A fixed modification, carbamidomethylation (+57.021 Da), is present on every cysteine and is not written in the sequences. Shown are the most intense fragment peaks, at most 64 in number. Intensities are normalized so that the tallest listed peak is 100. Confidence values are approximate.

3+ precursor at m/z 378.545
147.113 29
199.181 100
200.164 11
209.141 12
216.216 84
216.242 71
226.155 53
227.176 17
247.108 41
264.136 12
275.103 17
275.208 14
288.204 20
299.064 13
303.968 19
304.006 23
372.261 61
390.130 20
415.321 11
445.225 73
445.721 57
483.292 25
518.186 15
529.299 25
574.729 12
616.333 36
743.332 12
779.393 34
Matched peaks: 147.113 is y1 +K, 275.208 is y2 +K, 372.261 is y3 +P, 616.333 is y5 +DE, 779.393 is y6 +Y, 227.176 is b2 +LI, 483.292 is y4-H2O, 445.225 is y7-H2O 2+, 445.721 is y7-NH3 2+, 199.181 is a2, 226.155 is PK internal
Candidate sequences:
* LIQYDEPKK	very high, 99%
Chemical formula: C52H84N12O16; Calculated monoisotopic mass: 1132.6128 Da; Intensity explained: 54%; Bond coverage: 6 of 8; From protein: Recoverin a (rcvrna, Q4V8S2); Precursor neutral mass: 1132.613 Da; Order taken from the database: D5-E6

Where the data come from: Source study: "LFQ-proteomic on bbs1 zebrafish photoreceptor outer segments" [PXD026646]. organism=Danio rerio. Sample conditions: material: photoreceptor outer segments (retina); genotype: wild type sibling; time: adult, 5 months; extract: sucrose gradient enriched outer segments. Enzymatic digestion was performed using trypsin. Fragmentation: HCD; instrument: Q Exactive HF.